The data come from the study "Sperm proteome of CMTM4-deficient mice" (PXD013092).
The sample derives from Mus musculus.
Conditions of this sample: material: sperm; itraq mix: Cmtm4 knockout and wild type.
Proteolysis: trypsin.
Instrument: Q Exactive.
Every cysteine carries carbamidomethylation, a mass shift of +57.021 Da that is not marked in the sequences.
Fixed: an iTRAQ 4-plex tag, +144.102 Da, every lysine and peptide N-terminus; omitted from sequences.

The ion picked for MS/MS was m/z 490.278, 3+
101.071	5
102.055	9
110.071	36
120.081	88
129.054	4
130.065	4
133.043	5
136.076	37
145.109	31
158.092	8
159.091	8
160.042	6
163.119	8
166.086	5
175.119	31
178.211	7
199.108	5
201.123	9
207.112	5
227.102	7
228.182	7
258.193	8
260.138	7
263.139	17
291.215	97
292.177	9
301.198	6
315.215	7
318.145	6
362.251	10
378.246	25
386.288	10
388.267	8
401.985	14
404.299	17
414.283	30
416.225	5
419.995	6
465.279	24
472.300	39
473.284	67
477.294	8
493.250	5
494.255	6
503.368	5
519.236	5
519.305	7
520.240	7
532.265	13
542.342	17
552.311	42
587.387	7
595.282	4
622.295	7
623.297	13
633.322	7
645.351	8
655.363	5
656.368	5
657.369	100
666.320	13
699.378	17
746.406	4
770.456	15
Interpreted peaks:
  291.215 y1 +K
  378.246 y2 +S
  465.279 y3 +S
  552.311 y4 +S
  699.378 y5 +F
  258.193 b1 +L
  315.215 b2 +G
  414.283 b3 +V
  542.342 b4 +Q
  657.369 b5 +D
  770.456 b6 +L
  386.288 a3
  101.071 imm Q
  120.081 imm F
  145.109 whole tag
Shortlist:
- LGVQDLFSSSK (confidence 0.99)
Modified residues: only the fixed ones | Monoisotopic mass: 1467.8177 Da | Matched intensity: 49% | Bonds covered: 10 of 10 | Measured neutral mass: 1467.812 Da